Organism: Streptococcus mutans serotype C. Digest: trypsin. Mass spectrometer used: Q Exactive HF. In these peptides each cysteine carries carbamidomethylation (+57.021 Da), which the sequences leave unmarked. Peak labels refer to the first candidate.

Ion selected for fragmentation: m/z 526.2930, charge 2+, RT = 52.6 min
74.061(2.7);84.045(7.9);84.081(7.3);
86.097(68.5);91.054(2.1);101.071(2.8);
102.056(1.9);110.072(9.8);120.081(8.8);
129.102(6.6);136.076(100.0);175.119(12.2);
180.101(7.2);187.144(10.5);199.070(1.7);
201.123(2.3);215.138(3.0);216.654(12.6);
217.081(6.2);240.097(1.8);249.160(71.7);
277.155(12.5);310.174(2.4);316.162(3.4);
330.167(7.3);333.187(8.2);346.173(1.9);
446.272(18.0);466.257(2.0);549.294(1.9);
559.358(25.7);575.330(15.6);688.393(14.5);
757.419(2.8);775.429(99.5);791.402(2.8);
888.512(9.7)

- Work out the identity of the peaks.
  y1 +R at 175.119 | y3 +SA at 333.187 | y4 +I at 446.272 | y5 +I at 559.358 | y6 +E at 688.393 | y7 +S at 775.429 | y8 +L at 888.512 | b2 +YL at 277.155 | y3-NH3 at 316.162 | y7-H2O at 757.419 | b3-H2O at 346.173 | a2 at 249.160 | internal SE-H2O at 199.070 | internal LS at 201.123 | internal SE at 217.081 | internal LSE at 330.167 | immonium E-H2O at 84.045 | immonium L/I at 86.097 | immonium E at 102.056 | immonium Y at 136.076

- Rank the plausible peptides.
  1. YLSEIISAR (very strong)

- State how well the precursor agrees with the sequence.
  We calculate m/z 526.2928, so the error is +0.5 ppm.

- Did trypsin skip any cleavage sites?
  No site was missed.

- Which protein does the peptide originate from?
  Cell division protein FtsA (ftsA, A0AAX1JZP4), residues 290 to 298.

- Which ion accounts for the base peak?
  The m/z 136.076 peak is immonium Y, meaning the immonium ion of tyrosine.